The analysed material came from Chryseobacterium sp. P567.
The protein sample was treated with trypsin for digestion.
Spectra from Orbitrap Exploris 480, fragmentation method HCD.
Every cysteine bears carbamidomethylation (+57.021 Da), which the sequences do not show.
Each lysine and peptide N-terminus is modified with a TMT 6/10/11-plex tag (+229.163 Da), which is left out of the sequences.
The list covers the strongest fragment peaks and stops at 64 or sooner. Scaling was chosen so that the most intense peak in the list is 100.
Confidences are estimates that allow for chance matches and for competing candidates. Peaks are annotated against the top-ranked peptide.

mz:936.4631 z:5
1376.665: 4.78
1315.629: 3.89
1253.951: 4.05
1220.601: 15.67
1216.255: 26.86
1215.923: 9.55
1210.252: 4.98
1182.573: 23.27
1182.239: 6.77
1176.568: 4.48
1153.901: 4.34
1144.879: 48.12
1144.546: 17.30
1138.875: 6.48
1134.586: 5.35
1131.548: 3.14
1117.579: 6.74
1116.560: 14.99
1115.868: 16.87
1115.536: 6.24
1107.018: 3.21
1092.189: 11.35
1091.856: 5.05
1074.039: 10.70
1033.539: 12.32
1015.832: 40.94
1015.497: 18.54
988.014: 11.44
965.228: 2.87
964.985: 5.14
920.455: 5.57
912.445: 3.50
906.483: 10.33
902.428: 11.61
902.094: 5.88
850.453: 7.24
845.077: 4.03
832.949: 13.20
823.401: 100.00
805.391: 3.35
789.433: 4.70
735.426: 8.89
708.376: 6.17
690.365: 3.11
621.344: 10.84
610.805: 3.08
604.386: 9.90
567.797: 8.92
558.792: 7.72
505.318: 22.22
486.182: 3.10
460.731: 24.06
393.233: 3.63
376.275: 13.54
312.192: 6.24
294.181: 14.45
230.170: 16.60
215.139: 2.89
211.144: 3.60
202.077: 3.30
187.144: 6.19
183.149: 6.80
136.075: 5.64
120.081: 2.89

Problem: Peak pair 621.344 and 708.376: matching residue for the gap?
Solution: Peak-to-peak difference 87.032; matches serine (S), residue mass 87.032.

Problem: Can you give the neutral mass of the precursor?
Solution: In daltons, 4677.279, from (m/z − 1.00728) × 5.

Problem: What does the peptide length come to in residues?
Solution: It contains 36 residues.

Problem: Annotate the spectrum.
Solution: 376.28 [y1 +K], 505.32 [y2 +E], 604.39 [y3 +V], 735.43 [y4 +M], 850.45 [y5 +D], 1220.60 [y9], 610.81 [y9++], 789.43 [y10++ +K], 832.95 [y11++ +S], 906.48 [y12++ +F], 988.01 [y13++ +Y], 1074.04 [y15++ +GD], 1131.55 [y16++ +D], 1015.50 [y23+++], 1091.86 [y25+++ +ND], 1115.54 [y26+++ +A], 1144.55 [y27+++ +S], 1182.24 [y28+++ +I], 1215.92 [y29+++ +T], 393.23 [b1 +Y], 621.34 [b3 +LD], 708.38 [b4 +S], 823.40 [b5 +D], 920.46 [b6 +P], 1033.54 [b7 +L], 1134.59 [b8 +T], 902.09 [b23+++], 294.18 [y3-NH3++], 690.37 [b4-H2O], 805.39 [b5-H2O], 183.15 [PL-CO internal], 187.14 [LT-CO internal], 211.14 [PL internal], 215.14 [LT internal], 312.19 [PLT internal], 486.18 [PSADD internal], 120.08 [imm(F)], 136.08 [imm(Y)], 230.17 [cleaved tag], 902.43 [b23+++ 13C], 1015.83 [y23+++ 13C], 1092.19 [y25+++ 13C], 1115.87 [y26+++ 13C], 1144.88 [y27+++ 13C], 1182.57 [y28+++ 13C], 1216.26 [y29+++ 13C]

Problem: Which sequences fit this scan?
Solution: YLDSDPLTISANDHRPAYASDGDYFSKPSADDMVEK - 99%

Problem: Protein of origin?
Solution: Transketolase (EU348_10100, A0A411DMD5, Chryseobacterium indologenes), residues 758 to 793.